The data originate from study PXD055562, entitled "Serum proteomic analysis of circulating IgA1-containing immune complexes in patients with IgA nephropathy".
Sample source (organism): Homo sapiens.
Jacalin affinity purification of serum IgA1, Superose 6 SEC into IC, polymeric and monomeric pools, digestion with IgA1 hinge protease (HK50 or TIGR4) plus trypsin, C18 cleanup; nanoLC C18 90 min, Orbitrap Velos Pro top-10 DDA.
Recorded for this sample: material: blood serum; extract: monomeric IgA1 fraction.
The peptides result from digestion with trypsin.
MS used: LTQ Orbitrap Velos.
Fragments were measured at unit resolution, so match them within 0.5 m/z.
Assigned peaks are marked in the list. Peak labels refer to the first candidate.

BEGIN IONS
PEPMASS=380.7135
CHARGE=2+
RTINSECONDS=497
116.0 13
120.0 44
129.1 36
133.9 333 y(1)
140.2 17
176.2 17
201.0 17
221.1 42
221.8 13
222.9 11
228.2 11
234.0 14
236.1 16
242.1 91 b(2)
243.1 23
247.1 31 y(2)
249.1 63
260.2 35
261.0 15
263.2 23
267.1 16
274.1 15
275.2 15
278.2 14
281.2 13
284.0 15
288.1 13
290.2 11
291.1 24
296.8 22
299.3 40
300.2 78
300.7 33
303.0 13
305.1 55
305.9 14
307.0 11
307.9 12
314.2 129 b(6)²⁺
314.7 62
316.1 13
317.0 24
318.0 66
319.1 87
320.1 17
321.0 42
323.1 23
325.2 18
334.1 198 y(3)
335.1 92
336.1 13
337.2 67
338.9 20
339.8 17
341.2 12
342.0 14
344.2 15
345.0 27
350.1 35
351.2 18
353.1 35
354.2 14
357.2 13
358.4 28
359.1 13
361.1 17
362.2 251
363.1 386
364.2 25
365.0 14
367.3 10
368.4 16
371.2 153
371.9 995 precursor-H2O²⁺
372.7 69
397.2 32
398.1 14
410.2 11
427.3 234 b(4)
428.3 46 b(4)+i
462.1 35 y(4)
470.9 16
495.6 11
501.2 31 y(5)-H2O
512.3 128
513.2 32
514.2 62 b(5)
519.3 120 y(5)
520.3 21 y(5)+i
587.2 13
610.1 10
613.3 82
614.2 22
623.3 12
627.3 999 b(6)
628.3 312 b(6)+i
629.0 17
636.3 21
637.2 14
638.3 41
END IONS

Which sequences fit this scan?
KLGQSLD (95%)

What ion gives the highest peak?
Peak at m/z 627.3, assigned b(6): the first 6 residues (KLGQSL), charge 1+.